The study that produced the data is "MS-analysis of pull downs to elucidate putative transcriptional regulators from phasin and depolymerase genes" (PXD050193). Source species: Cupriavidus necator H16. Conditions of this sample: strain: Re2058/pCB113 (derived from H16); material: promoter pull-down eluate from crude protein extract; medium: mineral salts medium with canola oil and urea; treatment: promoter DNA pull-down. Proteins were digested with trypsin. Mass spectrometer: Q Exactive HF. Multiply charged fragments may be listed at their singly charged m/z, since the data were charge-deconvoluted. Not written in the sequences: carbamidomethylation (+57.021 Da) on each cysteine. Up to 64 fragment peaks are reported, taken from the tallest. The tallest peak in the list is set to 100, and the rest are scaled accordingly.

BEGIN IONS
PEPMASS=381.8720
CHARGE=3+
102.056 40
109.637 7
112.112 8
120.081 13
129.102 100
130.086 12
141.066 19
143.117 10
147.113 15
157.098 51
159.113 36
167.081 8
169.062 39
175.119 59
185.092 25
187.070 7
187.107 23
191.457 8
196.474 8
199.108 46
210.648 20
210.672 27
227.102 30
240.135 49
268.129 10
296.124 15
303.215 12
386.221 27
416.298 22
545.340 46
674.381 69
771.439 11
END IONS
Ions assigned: 175.12 -> y1 +R; 303.22 -> y2 +K; 416.30 -> y3 +L; 545.34 -> y4 +E; 674.38 -> y5 +E; 771.44 -> y6 +P; 386.22 -> y6 2+; 187.07 -> b2 +EG; 169.06 -> b2-H2O; 268.13 -> b3-H2O; 102.06 -> a1
Potential peptides:
* EGVSPEELKR [firm]
Theoretical neutral mass: 1142.5932 Da
Precursor error: +0.9 ppm
Share of listed intensity explained: 39%
Bonds covered: 7 of 9
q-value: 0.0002
Taxon: Cupriavidus necator
Neutral mass: 1142.594 Da